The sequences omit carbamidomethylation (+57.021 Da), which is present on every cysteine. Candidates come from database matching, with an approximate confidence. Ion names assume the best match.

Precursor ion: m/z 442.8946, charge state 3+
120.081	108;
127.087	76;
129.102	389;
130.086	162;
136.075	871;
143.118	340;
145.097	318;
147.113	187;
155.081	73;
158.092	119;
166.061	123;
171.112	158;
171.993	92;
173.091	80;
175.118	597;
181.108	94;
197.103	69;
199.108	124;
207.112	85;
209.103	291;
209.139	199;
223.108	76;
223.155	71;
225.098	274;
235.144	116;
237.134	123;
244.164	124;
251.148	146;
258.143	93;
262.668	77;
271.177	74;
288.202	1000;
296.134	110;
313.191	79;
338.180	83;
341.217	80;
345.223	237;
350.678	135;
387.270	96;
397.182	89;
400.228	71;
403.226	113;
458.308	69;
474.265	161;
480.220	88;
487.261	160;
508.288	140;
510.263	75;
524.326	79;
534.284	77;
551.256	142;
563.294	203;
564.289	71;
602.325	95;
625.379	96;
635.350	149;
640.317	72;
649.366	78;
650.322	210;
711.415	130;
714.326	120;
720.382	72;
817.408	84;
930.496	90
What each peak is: y1 at 175.12, y2 at 288.20, y3 at 403.23, y4 at 474.27, y5 at 602.33, y7 at 817.41, y8 at 930.50, y9²⁺ at 534.28, b2 at 173.09, b4 at 397.18, b5 at 510.26, y1-NH3 at 158.09, y2-NH3 at 271.18, b2-H2O at 155.08, a2 at 145.10, internal ASH at 296.13, internal SHL at 338.18
Suggested sequence: TASHLSQQADLR
P(correct): 99%
Modifications: none; Calculated monoisotopic mass: 1325.6688 Da; Precursor error: -5.1 ppm; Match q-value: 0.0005; Protein match: Dolichyl-diphosphooligosaccharide--protein glycosyltransferase subunit 2 (Rpn2, Q9DBG6); Location: 167-178; Organism: Mus musculus; Measured neutral mass: 1325.662 Da; Cleavage: one end was not made by the enzyme; Order taken from the database: T1-A2, S6-Q7

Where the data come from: The sample comes from Mus musculus. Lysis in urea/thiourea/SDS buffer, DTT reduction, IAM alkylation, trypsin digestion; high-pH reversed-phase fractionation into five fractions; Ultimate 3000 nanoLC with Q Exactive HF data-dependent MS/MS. Conditions of this sample: material: male germ cells; fraction: fraction 4. Proteins were cut into peptides with trypsin. How were the spectra acquired? On Q Exactive HF, using HCD.